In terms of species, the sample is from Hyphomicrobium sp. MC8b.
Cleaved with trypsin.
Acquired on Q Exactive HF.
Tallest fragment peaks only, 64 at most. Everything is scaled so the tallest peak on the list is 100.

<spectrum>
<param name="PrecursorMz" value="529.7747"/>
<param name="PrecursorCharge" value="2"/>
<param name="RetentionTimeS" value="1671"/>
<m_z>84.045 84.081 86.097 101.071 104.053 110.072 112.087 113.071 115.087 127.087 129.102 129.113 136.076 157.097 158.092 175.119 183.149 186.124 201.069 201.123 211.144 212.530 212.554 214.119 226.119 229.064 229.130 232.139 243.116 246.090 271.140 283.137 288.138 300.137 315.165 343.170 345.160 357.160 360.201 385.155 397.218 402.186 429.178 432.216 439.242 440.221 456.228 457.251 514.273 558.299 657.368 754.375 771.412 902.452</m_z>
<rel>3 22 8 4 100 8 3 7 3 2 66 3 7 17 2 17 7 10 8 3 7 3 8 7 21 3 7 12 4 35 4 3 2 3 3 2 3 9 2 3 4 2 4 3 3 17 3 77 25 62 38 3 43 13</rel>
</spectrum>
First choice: GVMNVTPQGR
Confidence: 99%
Could also be: none close
Modifications: none
Elemental formula: C43H75N15O14S
Error: +0.9 ppm
Share of listed intensity explained: 78%
Bonds covered: 8 of 9
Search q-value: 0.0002
Observed mass: 1057.535 Da
Labelled peaks:
imm Q-17 84.045
imm Q 101.071
imm M 104.053
imm R-17 112.087
a2 129.102
imm R 129.113
b2 157.097
y1-17 158.092
y1 175.119
int(NV-28) 186.124
int(VT) 201.123
int(NV) 214.119
int(PQ) 226.119
y2 232.139
int(MN) 246.090
y5-17^2 271.140
b3 288.138
int(NVT) 315.165
y3-17 343.170
int(VMN) 345.160
y3 360.201
b4-17 385.155
b4 402.186
y4-18 439.242
y4-17 440.221
y4 457.251
y5 558.299
y6 657.368
y7-17 754.375
y7 771.412
y8 902.452